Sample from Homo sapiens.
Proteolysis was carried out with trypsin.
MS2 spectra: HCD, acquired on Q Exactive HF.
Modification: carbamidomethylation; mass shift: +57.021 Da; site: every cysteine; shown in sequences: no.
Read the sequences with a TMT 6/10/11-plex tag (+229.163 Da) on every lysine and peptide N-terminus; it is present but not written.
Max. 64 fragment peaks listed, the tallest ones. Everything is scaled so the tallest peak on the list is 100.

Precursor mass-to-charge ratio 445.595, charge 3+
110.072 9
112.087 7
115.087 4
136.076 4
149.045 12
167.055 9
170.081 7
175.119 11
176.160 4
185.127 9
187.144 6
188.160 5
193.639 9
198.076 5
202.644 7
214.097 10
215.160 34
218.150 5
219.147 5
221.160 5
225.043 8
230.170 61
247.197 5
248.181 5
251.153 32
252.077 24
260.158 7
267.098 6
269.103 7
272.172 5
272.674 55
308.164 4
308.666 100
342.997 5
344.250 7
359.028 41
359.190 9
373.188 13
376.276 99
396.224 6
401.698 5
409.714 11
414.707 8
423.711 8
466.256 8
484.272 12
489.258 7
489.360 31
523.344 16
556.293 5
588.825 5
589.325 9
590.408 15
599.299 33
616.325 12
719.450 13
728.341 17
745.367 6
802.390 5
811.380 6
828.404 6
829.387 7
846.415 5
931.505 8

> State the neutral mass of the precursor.
The calculation (m/z − 1.00728) × 3 returns 1333.763 Da.

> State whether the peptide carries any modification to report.
No, there is none to report.

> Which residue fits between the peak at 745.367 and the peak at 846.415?
They sit 101.048 apart, and that matches threonine (T) (residue mass 101.048).

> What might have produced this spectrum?
- RDDETIK (high, 99%)

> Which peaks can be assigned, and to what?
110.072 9 ?
112.087 7 immonium R-NH3
115.087 4 ?
136.076 4 ?
149.045 12 ?
167.055 9 ?
170.081 7 ?
175.119 11 ?
176.160 4 ?
185.127 9 ?
187.144 6 ?
188.160 5 ?
193.639 9 b1²⁺
198.076 5 ?
202.644 7 ?
214.097 10 ?
215.160 34 ?
218.150 5 ?
219.147 5 ?
221.160 5 ?
225.043 8 ?
230.170 61 cleaved tag
247.197 5 ?
248.181 5 ?
251.153 32 b2²⁺
252.077 24 ?
260.158 7 ?
267.098 6 ?
269.103 7 ?
272.172 5 ?
272.674 55 ?
308.164 4 ?
308.666 100 b3²⁺
342.997 5 ?
344.250 7 ?
359.028 41 ?
359.190 9 ?
373.188 13 b4²⁺
376.276 99 y1
396.224 6 ?
401.698 5 ?
409.714 11 ?
414.707 8 b5-H2O²⁺
423.711 8 b5²⁺
466.256 8 ?
484.272 12 b2-NH3
489.258 7 ?
489.360 31 y2
523.344 16 ?
556.293 5 ?
588.825 5 ?
589.325 9 ?
590.408 15 y3
599.299 33 b3-NH3
616.325 12 b3
719.450 13 y4
728.341 17 b4-NH3
745.367 6 b4
802.390 5 ?
811.380 6 ?
828.404 6 b5-H2O
829.387 7 b5-NH3
846.415 5 b5
931.505 8 ?

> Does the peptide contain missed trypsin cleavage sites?
missed=1; after R1.

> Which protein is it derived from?
Lipid droplet-associated hydrolase (LDAH, Q9H6V9), residues 251 to 257.